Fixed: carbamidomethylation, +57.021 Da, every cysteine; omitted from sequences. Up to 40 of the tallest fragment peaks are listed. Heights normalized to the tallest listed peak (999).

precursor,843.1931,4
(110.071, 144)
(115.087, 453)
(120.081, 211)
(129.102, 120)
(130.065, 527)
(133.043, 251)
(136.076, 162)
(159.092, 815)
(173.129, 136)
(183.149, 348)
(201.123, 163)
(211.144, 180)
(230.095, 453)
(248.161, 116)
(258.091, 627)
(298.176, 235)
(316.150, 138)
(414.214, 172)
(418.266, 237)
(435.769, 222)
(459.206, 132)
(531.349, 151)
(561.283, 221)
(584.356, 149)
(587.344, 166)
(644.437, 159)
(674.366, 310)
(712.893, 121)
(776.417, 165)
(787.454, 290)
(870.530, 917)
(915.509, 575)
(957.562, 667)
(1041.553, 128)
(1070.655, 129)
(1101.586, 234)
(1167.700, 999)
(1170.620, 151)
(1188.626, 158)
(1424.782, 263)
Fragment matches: 248.16 -> y2 +TK | 418.27 -> y4 +GL | 531.35 -> y5 +L | 644.44 -> y6 +L | 870.53 -> y8 +PE | 435.77 -> y8^2+ | 957.56 -> y9 +S | 1070.66 -> y10 +L | 1167.70 -> y11 +P | 584.36 -> y11^2+ | 1424.78 -> y13 +PC | 712.89 -> y13^2+ | 414.21 -> b3 +LYH | 561.28 -> b4 +F | 674.37 -> b5 +L | 787.45 -> b6 +L | 915.51 -> b8 +GA | 1101.59 -> b9 +W | 1188.63 -> b10 +S | 129.10 -> y1-H2O | 201.12 -> y4-NH3^2+ | 1170.62 -> b10-H2O | 183.15 -> internal PL-CO | 211.14 -> internal PL | 230.10 -> internal PC-CO | 258.09 -> internal PC | 298.18 -> internal PLS | 316.15 -> internal SLN[+0.9840] | 459.21 -> internal TELD | 110.07 -> H immonium | 120.08 -> F immonium | 133.04 -> C(cam) immonium | 136.08 -> Y immonium | 159.09 -> W immonium
Interpretation: LYHFLLGAWSLN[+0.9840]ATELDPCPLSPELLGLTK [uncertain, 60%] / LYHFLLGAWSLNATELDPCPLSPELLGLTK isolated at M+1 [outside chance, 30%]
Protein: N-acetylmuramoyl-L-alanine amidase (PGLYRP2, Q96PD5)
Organism: Homo sapiens
Observed mass: 3368.743 Da

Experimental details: Taxonomy: Homo sapiens. The sample: material: urine; method: Orbitrap Exploris 480, FAIMS 3 compensation voltages, 180 min gradient. Proteins were subjected to digestion with trypsin. Precursors were fragmented using HCD.